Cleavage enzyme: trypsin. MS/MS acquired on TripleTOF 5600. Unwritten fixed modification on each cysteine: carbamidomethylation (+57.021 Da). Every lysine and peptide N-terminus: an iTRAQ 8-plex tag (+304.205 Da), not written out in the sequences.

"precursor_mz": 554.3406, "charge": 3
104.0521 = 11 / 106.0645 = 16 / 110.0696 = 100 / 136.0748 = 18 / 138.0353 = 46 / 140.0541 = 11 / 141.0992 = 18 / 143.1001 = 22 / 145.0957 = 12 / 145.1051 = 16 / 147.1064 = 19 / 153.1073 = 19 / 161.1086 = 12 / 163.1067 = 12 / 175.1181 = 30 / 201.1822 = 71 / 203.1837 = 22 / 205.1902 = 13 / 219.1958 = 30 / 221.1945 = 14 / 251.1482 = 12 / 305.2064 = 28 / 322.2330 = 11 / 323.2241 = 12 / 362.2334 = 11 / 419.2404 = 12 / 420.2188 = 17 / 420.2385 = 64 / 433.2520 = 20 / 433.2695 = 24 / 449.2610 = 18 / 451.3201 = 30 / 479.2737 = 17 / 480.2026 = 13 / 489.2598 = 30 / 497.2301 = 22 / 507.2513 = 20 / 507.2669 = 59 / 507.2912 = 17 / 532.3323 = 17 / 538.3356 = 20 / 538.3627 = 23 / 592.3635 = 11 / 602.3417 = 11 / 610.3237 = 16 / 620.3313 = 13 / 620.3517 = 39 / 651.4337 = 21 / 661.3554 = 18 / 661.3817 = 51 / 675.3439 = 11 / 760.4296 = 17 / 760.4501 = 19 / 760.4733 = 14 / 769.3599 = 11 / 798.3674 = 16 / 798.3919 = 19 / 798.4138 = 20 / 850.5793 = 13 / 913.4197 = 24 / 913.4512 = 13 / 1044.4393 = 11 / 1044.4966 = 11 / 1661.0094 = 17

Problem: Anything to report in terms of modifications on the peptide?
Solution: No reportable modification.

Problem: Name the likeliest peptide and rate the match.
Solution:
* QVEVHLISK (confidence 0.99)

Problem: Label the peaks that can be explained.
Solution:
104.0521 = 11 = ? / 106.0645 = 16 = ? / 110.0696 = 100 = immonium H / 136.0748 = 18 = ? / 138.0353 = 46 = ? / 140.0541 = 11 = ? / 141.0992 = 18 = ? / 143.1001 = 22 = ? / 145.0957 = 12 = ? / 145.1051 = 16 = ? / 147.1064 = 19 = ? / 153.1073 = 19 = ? / 161.1086 = 12 = ? / 163.1067 = 12 = ? / 175.1181 = 30 = ? / 201.1822 = 71 = ? / 203.1837 = 22 = ? / 205.1902 = 13 = ? / 219.1958 = 30 = ? / 221.1945 = 14 = ? / 251.1482 = 12 = ? / 305.2064 = 28 = ? / 322.2330 = 11 = ? / 323.2241 = 12 = ? / 362.2334 = 11 = ? / 419.2404 = 12 = ? / 420.2188 = 17 = ? / 420.2385 = 64 = ? / 433.2520 = 20 = ? / 433.2695 = 24 = b1 / 449.2610 = 18 = b5^2 / 451.3201 = 30 = y1 / 479.2737 = 17 = ? / 480.2026 = 13 = ? / 489.2598 = 30 = ? / 497.2301 = 22 = ? / 507.2513 = 20 = ? / 507.2669 = 59 = ? / 507.2912 = 17 = ? / 532.3323 = 17 = b2 / 538.3356 = 20 = ? / 538.3627 = 23 = ? / 592.3635 = 11 = ? / 602.3417 = 11 = ? / 610.3237 = 16 = ? / 620.3313 = 13 = ? / 620.3517 = 39 = ? / 651.4337 = 21 = y3 / 661.3554 = 18 = ? / 661.3817 = 51 = b3 / 675.3439 = 11 = ? / 760.4296 = 17 = ? / 760.4501 = 19 = b4 / 760.4733 = 14 = ? / 769.3599 = 11 = ? / 798.3674 = 16 = ? / 798.3919 = 19 = ? / 798.4138 = 20 = ? / 850.5793 = 13 = ? / 913.4197 = 24 = ? / 913.4512 = 13 = ? / 1044.4393 = 11 = ? / 1044.4966 = 11 = ? / 1661.0094 = 17 = prec

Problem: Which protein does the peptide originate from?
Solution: MLP-like protein (Ahy_B09g095629, A0A444XGA6), residues 146 to 154 (other genes whose proteins hold it: 1).

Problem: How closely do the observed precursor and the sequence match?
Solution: The theoretical m/z is 554.3450, which gives an error of -8.0 ppm.

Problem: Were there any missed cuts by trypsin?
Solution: No site was missed.

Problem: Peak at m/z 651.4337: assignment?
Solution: m/z 651.4337 is labelled y3, which refers to the last 3 residues (ISK), charge 1+.